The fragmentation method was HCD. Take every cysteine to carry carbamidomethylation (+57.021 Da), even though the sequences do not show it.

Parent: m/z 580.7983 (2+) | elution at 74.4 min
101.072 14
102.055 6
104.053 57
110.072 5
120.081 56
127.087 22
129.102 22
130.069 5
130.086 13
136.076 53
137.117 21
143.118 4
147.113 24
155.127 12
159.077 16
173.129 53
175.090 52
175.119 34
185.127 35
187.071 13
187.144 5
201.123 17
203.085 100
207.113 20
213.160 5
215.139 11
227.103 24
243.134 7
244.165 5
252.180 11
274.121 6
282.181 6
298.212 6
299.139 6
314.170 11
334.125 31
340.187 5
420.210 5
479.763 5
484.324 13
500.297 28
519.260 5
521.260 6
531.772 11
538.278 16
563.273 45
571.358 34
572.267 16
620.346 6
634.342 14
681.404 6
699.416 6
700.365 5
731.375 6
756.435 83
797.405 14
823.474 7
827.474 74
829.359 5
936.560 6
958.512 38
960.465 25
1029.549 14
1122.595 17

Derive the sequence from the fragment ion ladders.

The precursor's neutral mass is 1159.582 Da, given m/z 580.7983 and charge 2+.

y ladder from the C-terminus, baseline water + proton = 19.018:
y1 175.119: +156.101 = R
y? 484.324: +309.205 = a gap of unknown composition
y? 571.358: +87.034 = S
y? 699.416: +128.058 = Q
y? 756.435: +57.019 = G
y? 827.474: +71.039 = A
y? 958.512: +131.038 = M
y? 1029.549: +71.037 = A
The last y ion falls 131.04 short of MH+, which corresponds to M

b series, read from the N-terminus, starting from a proton (1.007):
b2 203.085: +202.078 = a gap, perhaps A + M, or D + S, or T + T
b3 334.125: +131.040 = M

Putting the steps together: MAMAGQS[309.205]R. This is not a full sequence.

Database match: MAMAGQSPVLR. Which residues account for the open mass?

309.205 Da is PVL, whose residues add up to 309.205.
The peptide's calculated mass is 1159.584 Da.

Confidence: 0.99
Peak annotations: {"y1": 175.119, "y4": 484.324, "y5": 571.358, "y6": 699.416, "y7": 756.435, "y8": 827.474, "y9": 958.512, "y9^2": 479.763, "y10": 1029.549, "b2": 203.085, "b3": 334.125, "y6-H2O": 681.404, "a2": 175.090, "int. VL": 213.160, "int. AMA": 274.121, "immonium Q": 101.072, "immonium M": 104.053}